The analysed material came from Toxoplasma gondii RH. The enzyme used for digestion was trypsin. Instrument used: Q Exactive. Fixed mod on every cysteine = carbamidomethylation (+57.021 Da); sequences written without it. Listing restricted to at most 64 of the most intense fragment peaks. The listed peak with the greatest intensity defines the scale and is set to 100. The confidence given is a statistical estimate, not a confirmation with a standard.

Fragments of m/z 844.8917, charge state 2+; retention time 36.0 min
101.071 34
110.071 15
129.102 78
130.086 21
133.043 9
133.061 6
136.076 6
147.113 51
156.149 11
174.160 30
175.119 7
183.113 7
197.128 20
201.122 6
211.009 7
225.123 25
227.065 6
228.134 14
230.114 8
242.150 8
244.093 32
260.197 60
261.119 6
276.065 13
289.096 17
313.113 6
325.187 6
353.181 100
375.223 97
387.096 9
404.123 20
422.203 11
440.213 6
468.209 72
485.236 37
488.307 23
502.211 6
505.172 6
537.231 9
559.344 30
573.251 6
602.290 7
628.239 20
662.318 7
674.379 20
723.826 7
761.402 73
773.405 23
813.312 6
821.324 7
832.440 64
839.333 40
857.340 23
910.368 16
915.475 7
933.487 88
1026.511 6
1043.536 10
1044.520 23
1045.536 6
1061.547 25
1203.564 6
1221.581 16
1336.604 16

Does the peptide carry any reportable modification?
Yes. Present: cyclisation to pyroglutamate on the N-terminus.

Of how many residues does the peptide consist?
Residues: 15.

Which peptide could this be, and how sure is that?
[Gln->pyro-Glu]-QLQDCQTASDAIDLK (99%)

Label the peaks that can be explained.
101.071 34 imm. Q
110.071 15 unassigned
129.102 78 y1-18
130.086 21 y1-17
133.043 9 imm. C(cam)
133.061 6 unassigned
136.076 6 unassigned
147.113 51 y1
156.149 11 unassigned
174.160 30 unassigned
175.119 7 unassigned
183.113 7 unassigned
197.128 20 a2
201.122 6 unassigned
211.009 7 unassigned
225.123 25 b2
227.065 6 unassigned
228.134 14 unassigned
230.114 8 internal-QT
242.150 8 internal-LQ
244.093 32 internal-QD
260.197 60 y2
261.119 6 unassigned
276.065 13 internal-DC
289.096 17 internal-CQ
313.113 6 unassigned
325.187 6 a3
353.181 100 b3
375.223 97 y3
387.096 9 unassigned
404.123 20 internal-QDC
422.203 11 unassigned
440.213 6 a4
468.209 72 b4
485.236 37 unassigned
488.307 23 y4
502.211 6 unassigned
505.172 6 internal-DCQT
537.231 9 unassigned
559.344 30 y5
573.251 6 unassigned
602.290 7 y11-18^2+
628.239 20 b5
662.318 7 unassigned
674.379 20 unassigned
723.826 7 y13-18^2+
761.402 73 y7
773.405 23 unassigned
813.312 6 unassigned
821.324 7 unassigned
832.440 64 y8
839.333 40 b7-18
857.340 23 b7
910.368 16 b8-18
915.475 7 y9-18
933.487 88 y9
1026.511 6 unassigned
1043.536 10 y10-18
1044.520 23 y10-17
1045.536 6 unassigned
1061.547 25 y10
1203.564 6 y11-18
1221.581 16 y11
1336.604 16 y12